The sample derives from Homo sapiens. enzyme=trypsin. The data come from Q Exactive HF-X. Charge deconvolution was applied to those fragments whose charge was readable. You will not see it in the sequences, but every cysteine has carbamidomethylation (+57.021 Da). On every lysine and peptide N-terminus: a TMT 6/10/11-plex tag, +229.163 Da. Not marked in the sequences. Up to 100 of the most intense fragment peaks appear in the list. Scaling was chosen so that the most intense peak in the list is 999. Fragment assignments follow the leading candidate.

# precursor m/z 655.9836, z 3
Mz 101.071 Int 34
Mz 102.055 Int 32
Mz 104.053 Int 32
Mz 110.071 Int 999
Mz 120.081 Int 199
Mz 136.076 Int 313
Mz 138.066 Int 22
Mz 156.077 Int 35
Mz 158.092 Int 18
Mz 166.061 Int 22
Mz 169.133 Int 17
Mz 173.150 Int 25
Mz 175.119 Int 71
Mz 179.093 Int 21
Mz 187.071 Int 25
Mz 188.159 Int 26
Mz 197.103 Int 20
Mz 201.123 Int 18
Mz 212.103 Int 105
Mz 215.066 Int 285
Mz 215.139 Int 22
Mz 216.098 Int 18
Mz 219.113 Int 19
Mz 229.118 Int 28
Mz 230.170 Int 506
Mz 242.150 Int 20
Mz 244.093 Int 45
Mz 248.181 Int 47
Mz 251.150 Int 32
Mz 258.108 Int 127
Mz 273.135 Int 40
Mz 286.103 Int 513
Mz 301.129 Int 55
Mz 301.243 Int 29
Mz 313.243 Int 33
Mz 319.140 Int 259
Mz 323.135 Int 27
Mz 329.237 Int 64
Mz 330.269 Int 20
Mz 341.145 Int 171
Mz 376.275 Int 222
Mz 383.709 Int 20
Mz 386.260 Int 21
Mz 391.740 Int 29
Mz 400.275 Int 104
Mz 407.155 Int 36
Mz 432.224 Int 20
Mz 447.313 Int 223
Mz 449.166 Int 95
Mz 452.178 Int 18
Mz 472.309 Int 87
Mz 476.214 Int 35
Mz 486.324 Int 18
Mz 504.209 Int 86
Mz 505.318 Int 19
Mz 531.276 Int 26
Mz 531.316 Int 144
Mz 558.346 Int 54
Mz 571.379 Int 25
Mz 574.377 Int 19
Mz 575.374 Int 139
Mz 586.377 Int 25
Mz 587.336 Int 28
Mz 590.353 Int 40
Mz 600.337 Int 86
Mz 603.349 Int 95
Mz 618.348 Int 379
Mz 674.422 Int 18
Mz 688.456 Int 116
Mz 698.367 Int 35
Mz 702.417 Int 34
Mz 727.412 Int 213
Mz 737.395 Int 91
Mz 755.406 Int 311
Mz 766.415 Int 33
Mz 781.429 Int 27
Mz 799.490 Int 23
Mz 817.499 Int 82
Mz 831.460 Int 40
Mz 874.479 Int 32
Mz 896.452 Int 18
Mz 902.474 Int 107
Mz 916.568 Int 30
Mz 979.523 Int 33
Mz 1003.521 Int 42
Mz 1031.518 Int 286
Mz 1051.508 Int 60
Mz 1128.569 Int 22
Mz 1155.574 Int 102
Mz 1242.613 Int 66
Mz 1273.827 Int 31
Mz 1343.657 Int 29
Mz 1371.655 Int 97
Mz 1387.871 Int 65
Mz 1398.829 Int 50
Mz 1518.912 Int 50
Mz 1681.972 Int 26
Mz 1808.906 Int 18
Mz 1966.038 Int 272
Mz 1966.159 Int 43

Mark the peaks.
imm(H) 110.071, cleaved tag 230.170, b4 618.348, imm(Y) 136.076, b5 755.406, b7 1031.518, y2 319.140, a5 727.412, imm(F) 120.081, internal EPN 341.145, b3 531.316, b6 902.474, internal PN 212.103, b2 400.275, b10 1371.655, b5-H2O 737.395, b4-H2O 600.337, internal PNEY 504.209, b9 1242.613, b1 329.237, y2-H2O 301.129, internal NE 244.093, a7 1003.521, a4 590.353, internal NEY 407.155, imm(M) 104.053, a6 874.479, imm(E) 102.055, internal IH 251.150, a10 1343.657, a1 301.243, internal EPN-H2O 323.135, b8 1128.569, y3 432.224, internal NE-CO 216.098

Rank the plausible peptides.
VAMSHFEPNEYIHY (0.99)

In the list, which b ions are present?
b1, b2, b3, b4, b5, b6, b7, b8, b9 and b10.

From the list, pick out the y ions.
y2 and y3.

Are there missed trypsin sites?
It has none.